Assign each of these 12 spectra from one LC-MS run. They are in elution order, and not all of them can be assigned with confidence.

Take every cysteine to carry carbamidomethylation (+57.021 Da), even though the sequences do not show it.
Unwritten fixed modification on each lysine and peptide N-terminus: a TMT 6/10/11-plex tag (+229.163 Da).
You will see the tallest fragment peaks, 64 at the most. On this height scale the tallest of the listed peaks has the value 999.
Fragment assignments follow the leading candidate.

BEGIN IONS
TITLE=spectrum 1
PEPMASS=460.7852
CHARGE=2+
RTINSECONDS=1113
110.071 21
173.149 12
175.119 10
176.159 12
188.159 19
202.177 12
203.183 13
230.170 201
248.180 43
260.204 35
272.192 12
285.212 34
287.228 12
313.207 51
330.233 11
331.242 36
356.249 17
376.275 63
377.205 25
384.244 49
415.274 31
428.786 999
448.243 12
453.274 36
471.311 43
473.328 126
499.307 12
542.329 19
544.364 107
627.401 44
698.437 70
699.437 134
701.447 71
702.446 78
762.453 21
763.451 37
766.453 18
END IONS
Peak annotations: no assignments
Potential peptides: no confident match

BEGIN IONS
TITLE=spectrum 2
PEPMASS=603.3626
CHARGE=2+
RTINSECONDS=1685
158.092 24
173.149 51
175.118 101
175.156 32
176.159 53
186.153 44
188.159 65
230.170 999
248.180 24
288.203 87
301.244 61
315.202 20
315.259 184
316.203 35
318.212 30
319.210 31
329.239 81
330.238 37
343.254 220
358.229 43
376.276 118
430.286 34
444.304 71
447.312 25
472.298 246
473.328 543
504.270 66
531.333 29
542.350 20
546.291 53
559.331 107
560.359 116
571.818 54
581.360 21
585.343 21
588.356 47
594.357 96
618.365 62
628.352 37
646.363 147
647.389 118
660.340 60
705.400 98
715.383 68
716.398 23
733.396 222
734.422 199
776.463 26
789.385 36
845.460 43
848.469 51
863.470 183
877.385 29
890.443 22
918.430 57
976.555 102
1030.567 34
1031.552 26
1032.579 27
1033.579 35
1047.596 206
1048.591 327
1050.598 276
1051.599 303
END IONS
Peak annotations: {"230.170": "cleaved tag", "315.259": "a1", "343.254": "b1", "376.276": "y1", "444.304": "a2", "472.298": "b2", "473.328": "y2", "531.333": "a3", "542.350": "y3-H2O", "559.331": "b3", "560.359": "y3", "594.357": "parent-H2O++", "618.365": "a4", "628.352": "b4-H2O", "646.363": "b4", "647.389": "y4", "705.400": "a5", "715.383": "b5-H2O", "733.396": "b5", "734.422": "y5", "845.460": "y6-H2O", "863.470": "y6"}
Potential peptides:
  LESSSPK (95%)
Taxon: Mus musculus | Order not fixed by the main ion series: none

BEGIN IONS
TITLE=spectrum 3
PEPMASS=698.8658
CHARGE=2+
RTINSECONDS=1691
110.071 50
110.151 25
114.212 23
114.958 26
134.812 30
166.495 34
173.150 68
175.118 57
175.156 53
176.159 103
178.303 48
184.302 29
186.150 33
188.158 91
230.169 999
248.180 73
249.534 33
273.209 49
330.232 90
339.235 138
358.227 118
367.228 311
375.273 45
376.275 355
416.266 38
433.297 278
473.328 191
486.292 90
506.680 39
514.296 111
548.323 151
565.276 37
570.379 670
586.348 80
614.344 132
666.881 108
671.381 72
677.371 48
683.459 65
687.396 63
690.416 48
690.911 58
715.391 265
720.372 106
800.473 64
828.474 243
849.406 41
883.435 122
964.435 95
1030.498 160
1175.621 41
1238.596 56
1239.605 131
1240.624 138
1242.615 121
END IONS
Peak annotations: {"110.071": "Imm-H", "230.169": "cleaved tag", "339.235": "a1", "367.228": "b1", "376.275": "y1", "416.266": "y2-NH3", "433.297": "y2", "514.296": "b2", "548.323": "y3", "720.372": "y5", "849.406": "b5", "883.435": "y6", "964.435": "b6", "1030.498": "y7"}
Potential peptides:
  HFYGDDGK (99%)
Taxon: Mus musculus | Order not fixed by the main ion series: G4-D5

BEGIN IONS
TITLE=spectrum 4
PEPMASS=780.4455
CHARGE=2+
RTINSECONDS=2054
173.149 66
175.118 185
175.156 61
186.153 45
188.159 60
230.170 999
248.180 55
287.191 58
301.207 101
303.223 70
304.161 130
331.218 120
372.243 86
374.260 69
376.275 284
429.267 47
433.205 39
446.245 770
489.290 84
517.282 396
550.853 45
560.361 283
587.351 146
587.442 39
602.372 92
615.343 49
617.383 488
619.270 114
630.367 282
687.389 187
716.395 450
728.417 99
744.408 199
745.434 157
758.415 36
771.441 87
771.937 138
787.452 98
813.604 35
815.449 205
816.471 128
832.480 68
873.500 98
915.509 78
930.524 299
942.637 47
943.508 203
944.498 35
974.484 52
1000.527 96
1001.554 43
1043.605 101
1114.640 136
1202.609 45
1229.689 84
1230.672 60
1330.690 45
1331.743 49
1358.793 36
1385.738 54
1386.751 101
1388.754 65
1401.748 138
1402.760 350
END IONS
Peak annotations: {"230.170": "cleaved tag", "303.223": "a1", "331.218": "b1", "376.275": "y1", "446.245": "b2", "489.290": "a3", "517.282": "b3", "560.361": "y3", "602.372": "a4", "615.343": "y11++", "617.383": "y4", "630.367": "b4", "687.389": "b5", "728.417": "y5-NH3", "744.408": "b6", "745.434": "y5", "771.441": "parent-H2O++", "771.937": "parent-NH3++", "787.452": "a7", "815.449": "b7", "816.471": "y6", "873.500": "y7", "915.509": "a8", "930.524": "y8", "943.508": "b8", "1000.527": "b9", "1043.605": "y9", "1114.640": "y10"}
Potential peptides:
  TDALGGAQGPSK (99%)
Order not fixed by the main ion series: P10-S11

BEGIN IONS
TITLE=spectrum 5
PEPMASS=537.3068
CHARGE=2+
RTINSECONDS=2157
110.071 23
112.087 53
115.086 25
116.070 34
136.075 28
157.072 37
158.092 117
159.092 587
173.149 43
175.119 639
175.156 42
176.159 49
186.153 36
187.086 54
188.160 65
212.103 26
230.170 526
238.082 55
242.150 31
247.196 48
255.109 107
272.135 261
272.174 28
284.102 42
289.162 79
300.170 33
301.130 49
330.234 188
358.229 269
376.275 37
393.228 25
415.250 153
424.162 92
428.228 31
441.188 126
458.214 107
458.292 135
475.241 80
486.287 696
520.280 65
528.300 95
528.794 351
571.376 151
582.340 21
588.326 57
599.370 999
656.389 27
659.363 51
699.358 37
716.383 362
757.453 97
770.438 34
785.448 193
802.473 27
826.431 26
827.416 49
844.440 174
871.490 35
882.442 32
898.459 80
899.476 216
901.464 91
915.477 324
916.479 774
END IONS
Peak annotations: {"112.087": "Imm-R-NH3", "158.092": "y1-NH3", "159.092": "Imm-W", "175.119": "y1", "230.170": "cleaved tag", "242.150": "internal GAL", "272.135": "y2-NH3", "272.174": "internal LW-CO", "289.162": "y2", "300.170": "internal LW", "301.130": "internal WN", "330.234": "a1", "358.229": "b1", "415.250": "b2", "428.228": "internal GALW", "458.214": "y3-NH3", "458.292": "a3", "475.241": "y3", "486.287": "b3", "528.300": "parent-H2O++", "528.794": "parent-NH3++", "571.376": "a4", "582.340": "b4-NH3", "588.326": "y4", "599.370": "b4", "659.363": "y5", "699.358": "y6-NH3", "716.383": "y6", "757.453": "a5", "785.448": "b5"}
Potential peptides:
  QGALWNR (99%)
Order not fixed by the main ion series: none

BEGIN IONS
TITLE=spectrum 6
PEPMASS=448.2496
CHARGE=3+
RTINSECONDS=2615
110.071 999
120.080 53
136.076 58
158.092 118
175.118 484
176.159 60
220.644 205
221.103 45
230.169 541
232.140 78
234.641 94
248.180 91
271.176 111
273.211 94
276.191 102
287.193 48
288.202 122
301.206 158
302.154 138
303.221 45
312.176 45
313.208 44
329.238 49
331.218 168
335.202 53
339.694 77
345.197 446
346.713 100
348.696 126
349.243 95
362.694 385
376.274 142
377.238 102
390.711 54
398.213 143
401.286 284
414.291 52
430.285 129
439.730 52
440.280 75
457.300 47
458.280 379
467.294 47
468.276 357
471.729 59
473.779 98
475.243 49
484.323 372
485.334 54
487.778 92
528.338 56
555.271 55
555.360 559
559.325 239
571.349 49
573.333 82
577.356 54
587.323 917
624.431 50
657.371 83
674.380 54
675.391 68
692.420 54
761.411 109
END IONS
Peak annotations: {"110.071": "Imm-H", "158.092": "y1-NH3", "175.118": "y1", "230.169": "cleaved tag", "271.176": "y2-NH3", "288.202": "y2", "345.197": "b1", "362.694": "b4++", "398.213": "b5++", "401.286": "y3", "430.285": "a2", "458.280": "b2", "471.729": "b6++", "484.323": "y4-CH4SO", "555.360": "y5-CH4SO", "559.325": "a3", "587.323": "b3", "692.420": "y6-CH4SO"}
Potential peptides:
  DLEHAM(ox)LLR (99%)
Order not fixed by the main ion series: none

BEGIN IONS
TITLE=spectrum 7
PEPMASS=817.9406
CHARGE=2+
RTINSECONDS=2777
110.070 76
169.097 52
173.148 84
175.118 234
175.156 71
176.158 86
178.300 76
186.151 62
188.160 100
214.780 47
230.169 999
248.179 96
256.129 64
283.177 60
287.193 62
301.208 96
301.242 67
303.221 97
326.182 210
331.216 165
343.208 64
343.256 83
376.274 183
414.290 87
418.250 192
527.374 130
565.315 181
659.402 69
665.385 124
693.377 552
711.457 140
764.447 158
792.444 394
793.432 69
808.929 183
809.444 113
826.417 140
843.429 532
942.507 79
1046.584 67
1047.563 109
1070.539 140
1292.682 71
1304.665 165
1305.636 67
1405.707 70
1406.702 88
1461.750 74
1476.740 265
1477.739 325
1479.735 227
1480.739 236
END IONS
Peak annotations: {"169.097": "internal PA", "175.118": "y1", "230.169": "cleaved tag", "256.129": "internal PSA", "303.221": "a1", "326.182": "y3-NH3", "331.216": "b1", "343.208": "y3", "418.250": "b2", "565.315": "b3", "693.377": "b4", "764.447": "a5", "792.444": "b5", "808.929": "parent-H2O++", "843.429": "y9", "942.507": "y10", "1047.563": "b8", "1070.539": "y11", "1292.682": "b11", "1304.665": "y13"}
Potential peptides:
  TSFQVPSAASSPAR (99%)
Taxon: Mus musculus | Order not fixed by the main ion series: P6-A8, A9-S11, P12-A13

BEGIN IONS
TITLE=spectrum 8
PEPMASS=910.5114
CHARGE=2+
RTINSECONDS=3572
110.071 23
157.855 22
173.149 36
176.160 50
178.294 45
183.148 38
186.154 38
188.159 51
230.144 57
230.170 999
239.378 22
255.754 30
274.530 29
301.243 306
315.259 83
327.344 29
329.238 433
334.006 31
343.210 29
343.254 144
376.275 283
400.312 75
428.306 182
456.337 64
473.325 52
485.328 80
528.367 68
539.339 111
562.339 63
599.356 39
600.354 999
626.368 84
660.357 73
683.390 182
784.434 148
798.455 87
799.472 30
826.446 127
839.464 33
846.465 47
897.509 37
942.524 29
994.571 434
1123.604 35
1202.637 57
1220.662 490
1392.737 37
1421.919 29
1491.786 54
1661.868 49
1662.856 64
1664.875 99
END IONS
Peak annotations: {"230.170": "cleaved tag", "301.243": "a1", "329.238": "b1", "376.275": "y1", "400.312": "a2", "428.306": "b2", "485.328": "b3", "539.339": "y2", "600.354": "b4", "626.368": "y3", "683.390": "y4", "784.434": "y5", "798.455": "a6", "826.446": "b6", "897.509": "y6", "994.571": "y7", "1123.604": "y8", "1220.662": "y9", "1491.786": "y12"}
Potential peptides:
  VVGDPEPLTGSYK (99%)
Taxon: Mus musculus | Order not fixed by the main ion series: none

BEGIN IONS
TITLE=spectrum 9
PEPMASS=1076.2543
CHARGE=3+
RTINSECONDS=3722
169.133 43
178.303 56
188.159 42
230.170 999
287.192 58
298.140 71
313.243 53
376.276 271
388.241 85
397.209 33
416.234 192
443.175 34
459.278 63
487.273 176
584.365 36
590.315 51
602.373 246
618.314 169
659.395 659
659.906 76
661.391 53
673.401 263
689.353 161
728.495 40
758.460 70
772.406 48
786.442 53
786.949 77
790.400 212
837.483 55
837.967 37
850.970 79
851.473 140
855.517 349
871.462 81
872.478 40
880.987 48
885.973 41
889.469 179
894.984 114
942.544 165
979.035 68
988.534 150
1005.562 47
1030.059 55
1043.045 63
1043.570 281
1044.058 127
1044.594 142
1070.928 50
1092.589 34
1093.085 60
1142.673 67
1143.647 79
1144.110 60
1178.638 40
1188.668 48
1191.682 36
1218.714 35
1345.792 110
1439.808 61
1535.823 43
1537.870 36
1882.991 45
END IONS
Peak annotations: {"230.170": "cleaved tag", "287.192": "b1", "298.140": "internal PAE", "376.276": "y1", "388.241": "a2", "397.209": "internal PAEV", "416.234": "b2", "443.175": "internal PEES", "459.278": "a3", "487.273": "b3", "584.365": "y3-H2O", "590.315": "a4", "602.373": "y3", "618.314": "b4", "659.395": "y4", "673.401": "b9++", "689.353": "b5", "758.460": "y5", "786.442": "b11++", "786.949": "b11++ 13C", "790.400": "b6", "850.970": "b12++", "851.473": "b12++ 13C", "855.517": "y6", "871.462": "b7-H2O", "885.973": "b13-NH3++", "889.469": "b7", "942.544": "y7", "988.534": "b8", "1043.045": "b16++", "1092.589": "b17++", "1093.085": "b17++ 13C", "1142.673": "y9", "1345.792": "b9", "1439.808": "y12"}
Potential peptides:
  GEAMATVVKPEESPAEVTSPVGPEK (99%)
Taxon: Mus musculus | Order not fixed by the main ion series: P10-E11, P14-E16, P23-E24

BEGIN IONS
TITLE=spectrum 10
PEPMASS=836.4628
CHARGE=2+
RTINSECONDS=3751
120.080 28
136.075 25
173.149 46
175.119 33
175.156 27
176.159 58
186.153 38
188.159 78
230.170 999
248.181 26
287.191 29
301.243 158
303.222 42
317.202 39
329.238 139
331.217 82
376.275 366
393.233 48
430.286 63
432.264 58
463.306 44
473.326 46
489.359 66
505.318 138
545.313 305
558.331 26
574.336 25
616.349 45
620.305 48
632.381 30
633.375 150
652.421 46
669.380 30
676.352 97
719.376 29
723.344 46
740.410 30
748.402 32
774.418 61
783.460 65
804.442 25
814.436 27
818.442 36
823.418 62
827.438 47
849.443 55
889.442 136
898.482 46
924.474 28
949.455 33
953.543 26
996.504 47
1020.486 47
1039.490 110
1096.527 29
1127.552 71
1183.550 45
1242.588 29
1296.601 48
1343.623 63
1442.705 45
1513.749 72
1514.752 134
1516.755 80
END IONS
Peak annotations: {"120.080": "Imm-F", "230.170": "cleaved tag", "317.202": "b1", "376.275": "y1", "463.306": "y2", "620.305": "b4", "719.376": "b5", "949.455": "b7", "953.543": "y6", "1096.527": "b8"}
Potential peptides:
  SSSEVTEFISK (90%)
Order not fixed by the main ion series: S2-E4, T6-E7
Likely also present: VTDMFTDQEK [z=2] - b2 430.286, y2 505.318, b3 545.313, y3 633.375, b4 676.352, y4 748.402, b5 823.418, y5 849.443, b7 1039.490, y7 1127.552, y8 1242.588, y9 1343.623

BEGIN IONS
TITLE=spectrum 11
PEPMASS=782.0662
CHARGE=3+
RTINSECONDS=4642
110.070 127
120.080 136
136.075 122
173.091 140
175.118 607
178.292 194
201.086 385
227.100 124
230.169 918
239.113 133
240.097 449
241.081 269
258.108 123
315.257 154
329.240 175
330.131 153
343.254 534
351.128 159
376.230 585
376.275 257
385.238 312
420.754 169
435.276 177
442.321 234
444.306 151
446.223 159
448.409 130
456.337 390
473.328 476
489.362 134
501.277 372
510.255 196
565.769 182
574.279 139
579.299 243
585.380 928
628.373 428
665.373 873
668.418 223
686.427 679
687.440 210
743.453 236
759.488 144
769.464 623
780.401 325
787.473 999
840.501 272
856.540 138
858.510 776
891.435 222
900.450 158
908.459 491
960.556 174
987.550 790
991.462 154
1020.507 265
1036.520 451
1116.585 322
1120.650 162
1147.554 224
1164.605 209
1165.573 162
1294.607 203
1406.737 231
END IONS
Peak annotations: {"120.080": "Imm-F", "175.118": "y1", "230.169": "cleaved tag", "315.257": "a1", "330.131": "internal AEE", "343.254": "b1", "456.337": "b2", "585.380": "b3", "665.373": "y5-CH4SO", "668.418": "b4-H2O", "686.427": "b4", "769.464": "b5-H2O", "780.401": "y6-CH4SO", "787.473": "b5", "840.501": "b6-H2O", "858.510": "b6", "908.459": "y7-CH4SO", "987.550": "b7", "1036.520": "y8-CH4SO", "1116.585": "b8"}
Potential peptides:
  LLETTAEEQQQDFM(ox)FLR (90%)
Taxon: Mus musculus | Order not fixed by the main ion series: Q9-L16

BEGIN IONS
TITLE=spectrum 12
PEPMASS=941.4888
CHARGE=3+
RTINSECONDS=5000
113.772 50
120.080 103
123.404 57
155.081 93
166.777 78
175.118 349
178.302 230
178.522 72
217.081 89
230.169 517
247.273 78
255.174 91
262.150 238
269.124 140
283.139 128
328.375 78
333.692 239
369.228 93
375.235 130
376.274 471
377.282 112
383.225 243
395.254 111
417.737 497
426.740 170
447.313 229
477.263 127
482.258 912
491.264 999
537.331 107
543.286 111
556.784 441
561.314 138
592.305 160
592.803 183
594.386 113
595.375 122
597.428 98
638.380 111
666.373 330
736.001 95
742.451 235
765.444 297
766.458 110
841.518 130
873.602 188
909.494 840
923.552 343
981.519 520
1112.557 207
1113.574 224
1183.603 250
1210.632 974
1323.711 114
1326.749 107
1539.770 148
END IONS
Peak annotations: no assignments
Potential peptides: unknown
Seems to contain ions of: HGLEVSEMAVSELPGNPNAVWTVR [z=3] - y1 175.118, y3 375.235, b3 537.331, y4 561.314, b4 666.373, b5 765.444, b7 981.519, b8 1112.557, y10 1113.574, b9 1183.603, y11 1210.632, y12 1323.711

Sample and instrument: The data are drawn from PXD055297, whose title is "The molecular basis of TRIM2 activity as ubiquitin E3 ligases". The study covers Homo sapiens and Mus musculus. Sample conditions: method: TMT isobaric labelling, high pH reversed-phase fractionation, nanoLC-MS/MS DDA; fraction: fraction 11. The digestion used trypsin. Precursor fragmentation: HCD.